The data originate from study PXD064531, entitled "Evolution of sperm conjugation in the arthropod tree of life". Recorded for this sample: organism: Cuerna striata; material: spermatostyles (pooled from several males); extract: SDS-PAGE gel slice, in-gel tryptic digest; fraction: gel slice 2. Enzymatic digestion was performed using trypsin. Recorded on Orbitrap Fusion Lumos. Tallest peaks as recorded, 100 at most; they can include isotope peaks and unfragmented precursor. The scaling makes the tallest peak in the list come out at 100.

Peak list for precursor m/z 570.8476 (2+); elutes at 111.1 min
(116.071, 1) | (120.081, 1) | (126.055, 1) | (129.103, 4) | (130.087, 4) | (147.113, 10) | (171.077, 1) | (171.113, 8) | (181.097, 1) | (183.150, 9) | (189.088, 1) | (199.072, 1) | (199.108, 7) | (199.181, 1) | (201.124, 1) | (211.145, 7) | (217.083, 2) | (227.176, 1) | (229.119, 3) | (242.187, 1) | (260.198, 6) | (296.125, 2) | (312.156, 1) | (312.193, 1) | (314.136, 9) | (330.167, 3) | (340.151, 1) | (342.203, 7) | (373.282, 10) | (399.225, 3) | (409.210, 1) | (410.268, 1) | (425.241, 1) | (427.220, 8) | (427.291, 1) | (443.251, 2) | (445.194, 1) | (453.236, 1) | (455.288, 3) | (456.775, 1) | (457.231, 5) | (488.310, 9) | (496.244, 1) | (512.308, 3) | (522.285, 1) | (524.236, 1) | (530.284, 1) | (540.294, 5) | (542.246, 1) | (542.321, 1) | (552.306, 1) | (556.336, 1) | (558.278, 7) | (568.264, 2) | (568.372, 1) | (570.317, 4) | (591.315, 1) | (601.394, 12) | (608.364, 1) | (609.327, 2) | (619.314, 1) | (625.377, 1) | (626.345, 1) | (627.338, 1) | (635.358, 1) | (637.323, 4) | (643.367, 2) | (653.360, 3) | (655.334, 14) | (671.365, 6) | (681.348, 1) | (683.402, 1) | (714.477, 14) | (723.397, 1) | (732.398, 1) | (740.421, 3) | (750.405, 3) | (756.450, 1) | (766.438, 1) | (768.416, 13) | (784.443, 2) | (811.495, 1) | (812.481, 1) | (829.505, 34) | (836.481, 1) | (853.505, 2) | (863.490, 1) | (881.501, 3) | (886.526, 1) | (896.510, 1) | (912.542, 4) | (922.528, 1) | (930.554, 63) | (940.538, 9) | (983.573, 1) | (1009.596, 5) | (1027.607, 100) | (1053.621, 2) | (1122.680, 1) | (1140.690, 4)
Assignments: none made
Peptide: no confident match
Measured neutral mass: 1139.681 Da